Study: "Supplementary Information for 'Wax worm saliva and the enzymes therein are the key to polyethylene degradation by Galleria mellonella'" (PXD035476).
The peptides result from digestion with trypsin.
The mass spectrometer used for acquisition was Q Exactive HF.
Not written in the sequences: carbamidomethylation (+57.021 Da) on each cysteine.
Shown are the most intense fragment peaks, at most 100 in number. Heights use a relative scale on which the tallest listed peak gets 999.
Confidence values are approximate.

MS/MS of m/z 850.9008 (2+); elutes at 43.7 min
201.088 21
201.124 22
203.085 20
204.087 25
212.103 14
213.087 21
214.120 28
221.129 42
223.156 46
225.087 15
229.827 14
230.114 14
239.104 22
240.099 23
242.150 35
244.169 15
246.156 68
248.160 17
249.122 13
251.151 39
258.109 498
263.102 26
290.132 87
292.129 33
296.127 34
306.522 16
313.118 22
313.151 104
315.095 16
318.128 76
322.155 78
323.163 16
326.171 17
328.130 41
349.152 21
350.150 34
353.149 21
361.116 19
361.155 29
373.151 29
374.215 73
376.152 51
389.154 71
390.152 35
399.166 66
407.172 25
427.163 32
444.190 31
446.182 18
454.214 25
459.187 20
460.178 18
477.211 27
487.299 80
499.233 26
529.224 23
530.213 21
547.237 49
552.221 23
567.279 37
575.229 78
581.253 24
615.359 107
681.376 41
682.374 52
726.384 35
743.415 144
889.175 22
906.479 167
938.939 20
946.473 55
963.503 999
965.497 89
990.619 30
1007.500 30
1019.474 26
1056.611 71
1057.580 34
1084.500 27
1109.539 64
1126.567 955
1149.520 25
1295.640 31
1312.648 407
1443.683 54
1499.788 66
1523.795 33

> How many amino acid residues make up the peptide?
A total of 14 residues.

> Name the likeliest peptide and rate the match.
{"GEAMWYGYQQLQAR": "99%"}

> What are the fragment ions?
y2: 246.16
y3: 374.22
y4: 487.30
y5: 615.36
y6: 743.42
y7: 906.48
y8: 963.50
y9: 1126.57
y10: 1312.65
y11: 1443.68
b3: 258.11
b5: 575.23
y6-NH3: 726.38
y8-NH3: 946.47
y9-NH3: 1109.54
b3-H2O: 240.10
a3: 230.11
a5: 547.24
internal-EA: 201.09
internal-AM: 203.09
internal-QL: 242.15
internal-MW-CO: 290.13
internal-YQ: 292.13
internal-MW: 318.13
internal-WY-CO: 322.16
internal-GYQ: 349.15
internal-WY: 350.15
internal-WYG: 407.17
internal-GYQQ: 477.21

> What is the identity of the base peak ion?
The peak at m/z 963.503 is y8: the last 8 residues (GYQQLQAR), charge 1+.